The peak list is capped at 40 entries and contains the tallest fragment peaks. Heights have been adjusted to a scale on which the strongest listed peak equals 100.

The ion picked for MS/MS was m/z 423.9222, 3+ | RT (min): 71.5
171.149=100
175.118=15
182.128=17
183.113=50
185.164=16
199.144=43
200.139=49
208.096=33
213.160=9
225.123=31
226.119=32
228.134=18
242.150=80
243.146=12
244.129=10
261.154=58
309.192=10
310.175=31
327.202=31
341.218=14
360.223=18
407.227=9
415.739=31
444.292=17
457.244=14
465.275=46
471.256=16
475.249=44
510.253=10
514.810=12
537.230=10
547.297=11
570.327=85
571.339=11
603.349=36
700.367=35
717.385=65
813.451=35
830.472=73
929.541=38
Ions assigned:
ion	m/z
y2	261.15
y3	360.22
y4	475.25
y5	603.35
y6	717.39
y7	830.47
y7++	415.74
y8	929.54
y8++	465.28
y9++	514.81
b2	242.15
b3	341.22
y2-H2O	243.15
y2-NH3	244.13
y4-H2O	457.24
y6-NH3	700.37
y7-NH3	813.45
y7-NH3++	407.23
y10-NH3++	570.33
b2-NH3	225.12
internal-VV-CO	171.15
internal-VL-CO	185.16
internal-VV	199.14
internal-QV-CO	200.14
internal-VL	213.16
internal-QV	228.13
internal-QVV	327.20
internal-LNKD	471.26
Match: LQVVLNKDVNK
Confidence: 99%
Not ruled out: n/a
Elemental formula: C56H100N16O17; Monoisotopic mass: 1268.7452 Da; Error: -0.4 ppm; Cleavages seen: 8 of 10; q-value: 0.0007; Observed mass: 1268.745 Da

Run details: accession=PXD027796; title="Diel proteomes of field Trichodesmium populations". Conditions of this sample: organism: Trichodesmium; material: colonies of mixed morphology; setting: open ocean surface, subtropical Atlantic; extract: SDS protein extract, tryptic digest. Enzymatic digestion was performed using trypsin. MS/MS acquired on Q Exactive HF.